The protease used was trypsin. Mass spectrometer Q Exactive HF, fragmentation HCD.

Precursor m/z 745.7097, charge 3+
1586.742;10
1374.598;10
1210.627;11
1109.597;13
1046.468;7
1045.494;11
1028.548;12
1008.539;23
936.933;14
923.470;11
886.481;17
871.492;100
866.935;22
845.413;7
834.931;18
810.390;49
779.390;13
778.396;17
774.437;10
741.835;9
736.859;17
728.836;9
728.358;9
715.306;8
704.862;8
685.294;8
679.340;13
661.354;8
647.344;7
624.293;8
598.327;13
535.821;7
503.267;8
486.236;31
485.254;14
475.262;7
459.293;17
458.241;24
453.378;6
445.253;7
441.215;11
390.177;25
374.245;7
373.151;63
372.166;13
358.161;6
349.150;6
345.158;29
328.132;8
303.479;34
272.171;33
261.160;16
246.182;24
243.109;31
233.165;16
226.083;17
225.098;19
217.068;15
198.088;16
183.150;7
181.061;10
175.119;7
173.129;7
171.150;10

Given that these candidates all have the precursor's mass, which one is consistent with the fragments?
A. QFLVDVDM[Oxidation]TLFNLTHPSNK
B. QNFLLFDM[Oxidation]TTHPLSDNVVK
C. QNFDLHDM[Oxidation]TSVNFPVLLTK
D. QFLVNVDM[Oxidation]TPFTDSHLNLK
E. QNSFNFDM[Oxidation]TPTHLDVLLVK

B, that is, QNFLLFDM[Oxidation]TTHPLSDNVVK. b and y ions with a match: 1 for A, 16 for B, 3 for C, 1 for D and 2 for E.

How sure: 99%
Matched peaks: y3^2+ (173.129) | b2-H2O (225.098) | b2-NH3 (226.083) | int. FL-CO (233.165) | b2 (243.109) | y2 (246.182) | int. FL (261.160) | b3-H2O (372.166) | b3-NH3 (373.151) | int. FLL (374.245) | b3 (390.177) | y4 (459.293) | b4-H2O (485.254) | b4-NH3 (486.236) | b4 (503.267) | b5-H2O (598.327) | y12-CH4SO^2+ (647.344) | y6 (661.354) | y12^2+ (679.340) | y13-CH4SO^2+ (704.862) | y13^2+ (736.859) | y7 (774.437) | y14-CH4SO^2+ (778.396) | y14^2+ (810.390) | y15-CH4SO^2+ (834.931) | y15^2+ (866.935) | y8 (871.492) | y16^2+ (923.470) | b16-H2O^2+ (936.933) | y9 (1008.539) | y10 (1109.597)